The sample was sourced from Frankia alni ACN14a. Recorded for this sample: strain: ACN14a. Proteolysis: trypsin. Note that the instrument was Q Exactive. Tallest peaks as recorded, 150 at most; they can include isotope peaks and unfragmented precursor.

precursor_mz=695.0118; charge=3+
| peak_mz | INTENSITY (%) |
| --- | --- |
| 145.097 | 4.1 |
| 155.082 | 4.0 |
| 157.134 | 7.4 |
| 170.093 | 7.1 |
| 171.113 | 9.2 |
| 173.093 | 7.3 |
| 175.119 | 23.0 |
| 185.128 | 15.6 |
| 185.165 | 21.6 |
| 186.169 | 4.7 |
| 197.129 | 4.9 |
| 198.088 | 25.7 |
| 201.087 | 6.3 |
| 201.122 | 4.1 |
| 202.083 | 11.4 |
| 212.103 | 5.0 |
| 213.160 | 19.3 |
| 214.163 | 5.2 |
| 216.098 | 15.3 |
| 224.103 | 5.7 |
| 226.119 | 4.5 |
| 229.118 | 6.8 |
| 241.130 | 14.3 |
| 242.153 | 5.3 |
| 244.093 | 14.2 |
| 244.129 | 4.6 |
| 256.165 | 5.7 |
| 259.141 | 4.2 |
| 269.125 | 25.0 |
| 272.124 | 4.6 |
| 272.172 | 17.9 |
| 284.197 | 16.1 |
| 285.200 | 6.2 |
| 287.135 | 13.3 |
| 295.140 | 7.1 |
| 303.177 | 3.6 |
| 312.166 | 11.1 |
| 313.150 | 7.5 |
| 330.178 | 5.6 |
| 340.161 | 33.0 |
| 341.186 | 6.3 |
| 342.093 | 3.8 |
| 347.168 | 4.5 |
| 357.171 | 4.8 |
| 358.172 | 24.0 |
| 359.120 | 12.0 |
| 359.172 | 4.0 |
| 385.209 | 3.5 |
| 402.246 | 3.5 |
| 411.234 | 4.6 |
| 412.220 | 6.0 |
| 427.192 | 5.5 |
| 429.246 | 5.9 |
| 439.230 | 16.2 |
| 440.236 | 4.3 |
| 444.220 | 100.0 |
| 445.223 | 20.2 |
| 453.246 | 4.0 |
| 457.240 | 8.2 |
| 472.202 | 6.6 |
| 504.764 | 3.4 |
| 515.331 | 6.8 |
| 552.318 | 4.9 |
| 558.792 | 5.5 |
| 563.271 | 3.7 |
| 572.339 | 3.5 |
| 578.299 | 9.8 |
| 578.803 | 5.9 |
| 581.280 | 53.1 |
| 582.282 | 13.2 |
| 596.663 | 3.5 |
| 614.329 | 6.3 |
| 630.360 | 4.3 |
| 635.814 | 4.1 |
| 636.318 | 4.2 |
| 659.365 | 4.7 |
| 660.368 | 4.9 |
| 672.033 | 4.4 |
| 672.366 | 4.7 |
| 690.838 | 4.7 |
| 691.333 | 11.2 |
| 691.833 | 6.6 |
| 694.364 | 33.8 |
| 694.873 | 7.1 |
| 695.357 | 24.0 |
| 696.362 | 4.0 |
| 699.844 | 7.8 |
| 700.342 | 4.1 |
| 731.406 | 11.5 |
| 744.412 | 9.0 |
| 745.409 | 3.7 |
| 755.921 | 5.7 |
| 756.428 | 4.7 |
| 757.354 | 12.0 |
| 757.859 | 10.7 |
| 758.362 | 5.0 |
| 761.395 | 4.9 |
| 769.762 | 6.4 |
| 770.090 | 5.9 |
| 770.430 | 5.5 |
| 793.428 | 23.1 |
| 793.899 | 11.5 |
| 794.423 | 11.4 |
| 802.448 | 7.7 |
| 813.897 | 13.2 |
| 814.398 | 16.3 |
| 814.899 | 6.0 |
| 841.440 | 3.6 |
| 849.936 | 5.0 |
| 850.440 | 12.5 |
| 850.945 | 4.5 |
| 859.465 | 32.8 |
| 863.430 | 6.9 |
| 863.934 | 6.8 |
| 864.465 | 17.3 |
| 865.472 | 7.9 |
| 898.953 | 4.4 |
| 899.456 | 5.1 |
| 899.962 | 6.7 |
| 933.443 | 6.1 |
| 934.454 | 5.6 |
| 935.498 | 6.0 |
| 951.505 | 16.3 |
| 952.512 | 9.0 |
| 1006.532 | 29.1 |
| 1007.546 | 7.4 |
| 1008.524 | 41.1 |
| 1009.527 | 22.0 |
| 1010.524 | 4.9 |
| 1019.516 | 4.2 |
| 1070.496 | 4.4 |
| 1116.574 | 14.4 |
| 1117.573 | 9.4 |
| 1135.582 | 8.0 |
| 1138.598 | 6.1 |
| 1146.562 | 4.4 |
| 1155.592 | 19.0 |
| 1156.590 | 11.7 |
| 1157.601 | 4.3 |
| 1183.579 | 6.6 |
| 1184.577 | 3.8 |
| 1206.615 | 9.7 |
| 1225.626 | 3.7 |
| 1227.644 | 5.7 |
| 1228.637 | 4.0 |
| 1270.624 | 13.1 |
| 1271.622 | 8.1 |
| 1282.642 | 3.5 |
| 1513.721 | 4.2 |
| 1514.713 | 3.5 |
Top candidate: GGTAAVLDQDFGSAVIHPGDR
Confidence: 99%
Other possibilities: none close
PTMs: none; Elemental formula: C89H139N27O31; Precursor mass error: +0.3 ppm; Matched intensity: 61%; Backbone bonds with an ion: 16 of 20; From protein: S-adenosylmethionine transferase (FRAAL0300, Q0RTX0); Location: 147-167; Organism: Frankia alni; Order taken from the database: G1-T3, V15-I16, G19-D20
Fragment ions: y1 at 175.119 | y3 at 347.168 | y4 at 444.220 | y5 at 581.280 | y7 at 793.428 | y8 at 864.465 | y9 at 951.505 | y10 at 1008.524 | y10 2+ at 504.764 | y11 at 1155.592 | y11 2+ at 578.299 | y12 at 1270.624 | y12 2+ at 635.814 | y13 2+ at 699.844 | y14 2+ at 757.354 | y15 2+ at 813.897 | y16 2+ at 863.430 | y17 2+ at 898.953 | b3 at 216.098 | b4 at 287.135 | b5 at 358.172 | b6 at 457.240 | y4-NH3 at 427.192 | y5-H2O at 563.271 | y13-H2O 2+ at 690.838 | y13-NH3 2+ at 691.333 | b3-H2O at 198.088 | b4-H2O at 269.125 | b5-H2O at 340.161 | b6-H2O at 439.230 | b7-H2O at 552.318 | a4 at 259.141 | a5 at 330.178 | a6 at 429.246 | TA-CO internal at 145.097 | PG internal at 155.082 | AV internal at 171.113 | TA internal at 173.093 | VL-CO internal at 185.165 | LD-CO internal at 201.122 | VL internal at 213.160 | TAA-H2O internal at 226.119 | LD internal at 229.118 | DQ internal at 244.093 | TAA internal at 244.129 | AVL internal at 284.197 | DQD internal at 359.120 | LDQD internal at 472.202 | VL-CO internal isotope at 186.169 | VL internal isotope at 214.163 | AVL internal isotope at 285.200 | b5 isotope at 359.172 | b6-H2O isotope at 440.236 | y4 isotope at 445.223 | y11 2+ isotope at 578.803 | y5 isotope at 582.282 | y12 2+ isotope at 636.318 | y13-NH3 2+ isotope at 691.833 | y13 2+ isotope at 700.342 | y14 2+ isotope at 757.859 | y14 2+ 2nd isotope at 758.362 | y15 2+ isotope at 814.398 | y15 2+ 2nd isotope at 814.899 | y16 2+ isotope at 863.934 | y8 isotope at 865.472 | y17 2+ isotope at 899.456 | y17 2+ 2nd isotope at 899.962 | y9 isotope at 952.512 | y10 isotope at 1009.527 | y10 2nd isotope at 1010.524 | y11 isotope at 1156.590 | y11 2nd isotope at 1157.601 | y12 isotope at 1271.622